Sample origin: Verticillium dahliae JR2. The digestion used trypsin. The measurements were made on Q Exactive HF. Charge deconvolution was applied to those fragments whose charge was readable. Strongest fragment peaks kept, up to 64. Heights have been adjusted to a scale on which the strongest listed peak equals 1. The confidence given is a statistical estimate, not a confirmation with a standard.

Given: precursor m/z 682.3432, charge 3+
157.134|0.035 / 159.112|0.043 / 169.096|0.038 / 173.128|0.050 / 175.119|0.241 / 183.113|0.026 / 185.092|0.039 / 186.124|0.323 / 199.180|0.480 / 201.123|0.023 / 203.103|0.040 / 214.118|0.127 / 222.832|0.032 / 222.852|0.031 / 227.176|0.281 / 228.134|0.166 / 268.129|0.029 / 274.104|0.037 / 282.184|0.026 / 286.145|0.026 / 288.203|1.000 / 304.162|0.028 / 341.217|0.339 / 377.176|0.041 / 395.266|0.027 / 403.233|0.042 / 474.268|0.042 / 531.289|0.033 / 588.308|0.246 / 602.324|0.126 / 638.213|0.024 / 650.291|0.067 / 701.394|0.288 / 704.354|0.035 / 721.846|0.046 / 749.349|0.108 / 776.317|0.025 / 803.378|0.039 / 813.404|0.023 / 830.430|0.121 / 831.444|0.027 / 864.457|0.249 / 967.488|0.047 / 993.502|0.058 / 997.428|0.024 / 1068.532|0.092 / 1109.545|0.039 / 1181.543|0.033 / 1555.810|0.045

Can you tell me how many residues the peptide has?
The peptide is 19 residues long.

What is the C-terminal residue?
Residue: arginine (R).

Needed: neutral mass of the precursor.
2044.008 Da, the result of (m/z minus 1.00728) times 3.

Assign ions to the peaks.
- 175.119: y1
- 288.203: y2
- 403.233: y3
- 531.289: y5
- 602.324: y6
- 701.394: y7
- 830.430: y8
- 967.488: y9
- 1068.532: y10
- 721.846: y14++
- 803.378: y15++
- 227.176: b2
- 341.217: b3
- 813.404: y8-NH3
- 199.180: a2
- 186.124: internal-NV-CO
- 214.118: internal-NV
- 228.134: internal-LN

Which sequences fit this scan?
LLNVYSASETHEVAAGDIR
P(correct): 90%

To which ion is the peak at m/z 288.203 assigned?
Peak at m/z 288.203, assigned y2: the last 2 residues (IR), charge 1+.

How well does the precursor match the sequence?
Referenced to the computed m/z of 682.3481, the error is -7.2 ppm.